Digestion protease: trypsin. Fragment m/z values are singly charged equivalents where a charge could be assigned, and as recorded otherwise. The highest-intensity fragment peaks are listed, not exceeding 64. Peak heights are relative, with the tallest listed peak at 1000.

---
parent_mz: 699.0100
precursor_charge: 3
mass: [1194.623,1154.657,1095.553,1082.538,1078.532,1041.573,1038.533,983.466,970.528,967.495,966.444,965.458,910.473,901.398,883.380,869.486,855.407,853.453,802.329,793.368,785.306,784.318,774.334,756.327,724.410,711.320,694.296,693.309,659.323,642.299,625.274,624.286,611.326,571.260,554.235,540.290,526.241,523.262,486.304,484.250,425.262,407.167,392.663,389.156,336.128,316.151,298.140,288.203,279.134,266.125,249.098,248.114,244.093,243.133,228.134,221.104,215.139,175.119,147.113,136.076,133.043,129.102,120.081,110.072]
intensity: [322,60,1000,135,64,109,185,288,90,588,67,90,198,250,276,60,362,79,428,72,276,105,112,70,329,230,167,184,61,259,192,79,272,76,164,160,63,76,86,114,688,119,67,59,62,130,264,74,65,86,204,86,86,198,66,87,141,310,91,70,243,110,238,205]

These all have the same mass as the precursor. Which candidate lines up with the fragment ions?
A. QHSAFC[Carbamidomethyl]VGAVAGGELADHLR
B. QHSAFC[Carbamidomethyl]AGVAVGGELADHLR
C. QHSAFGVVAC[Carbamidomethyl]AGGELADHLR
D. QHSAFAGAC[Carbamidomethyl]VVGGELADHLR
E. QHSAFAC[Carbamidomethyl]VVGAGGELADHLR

QHSAFAC[Carbamidomethyl]VVGAGGELADHLR, choice E.

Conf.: 99%
Peak annotations: 175.119 is y1, 288.203 is y2, 425.262 is y3, 540.290 is y4, 611.326 is y5, 724.410 is y6, 853.453 is y7, 910.473 is y8, 967.495 is y9, 484.250 is y9^2+, 1038.533 is y10, 1095.553 is y11, 1194.623 is y12, 266.125 is b2, 571.260 is b5, 642.299 is b6, 802.329 is b7, 901.398 is b8, 523.262 is y4-17, 1078.532 is y11-17, 248.114 is b2-18, 249.098 is b2-17, 336.128 is b3-17, 407.167 is b4-17, 554.235 is b5-17, 624.286 is b6-18, 625.274 is b6-17, 784.318 is b7-18, 785.306 is b7-17, 392.663 is b7-18^2+, 883.380 is b8-18, 774.334 is a7, 215.139 is internal EL-28, 228.134 is internal VGA, 243.133 is internal EL, 244.093 is internal GGE, 110.072 is imm(H), 120.081 is imm(F), 133.043 is imm(C(cam))